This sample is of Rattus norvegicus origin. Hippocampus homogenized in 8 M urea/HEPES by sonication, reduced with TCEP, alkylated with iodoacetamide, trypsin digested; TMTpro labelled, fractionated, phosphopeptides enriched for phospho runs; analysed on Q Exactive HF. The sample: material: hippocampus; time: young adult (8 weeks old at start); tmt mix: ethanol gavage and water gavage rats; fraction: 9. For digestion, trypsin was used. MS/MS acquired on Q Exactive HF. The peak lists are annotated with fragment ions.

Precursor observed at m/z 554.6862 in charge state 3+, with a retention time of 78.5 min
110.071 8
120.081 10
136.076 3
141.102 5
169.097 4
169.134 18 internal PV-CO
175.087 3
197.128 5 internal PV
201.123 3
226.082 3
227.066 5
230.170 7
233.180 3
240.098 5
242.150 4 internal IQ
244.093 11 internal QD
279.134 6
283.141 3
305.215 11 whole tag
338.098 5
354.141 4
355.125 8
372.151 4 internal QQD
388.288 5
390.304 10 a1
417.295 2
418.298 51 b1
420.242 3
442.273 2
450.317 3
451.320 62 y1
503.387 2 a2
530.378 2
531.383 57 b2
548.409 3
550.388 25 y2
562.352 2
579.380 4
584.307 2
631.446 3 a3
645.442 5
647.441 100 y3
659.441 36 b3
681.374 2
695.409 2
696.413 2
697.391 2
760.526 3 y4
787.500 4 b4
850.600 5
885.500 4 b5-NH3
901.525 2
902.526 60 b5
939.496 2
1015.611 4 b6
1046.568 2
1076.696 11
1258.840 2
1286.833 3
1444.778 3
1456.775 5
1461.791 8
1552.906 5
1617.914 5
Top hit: (tmtpro)-IIQQDIPVK(tmtpro)
Est. probability: 0.99
Modifications: a TMTpro tag on the N-terminus and a TMTpro tag on K9 | Theoretical neutral mass: 1661.0373 Da | Precursor mass error: -0.3 ppm | Matched intensity: 72% | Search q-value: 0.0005 | Cleavage: one end was not made by the enzyme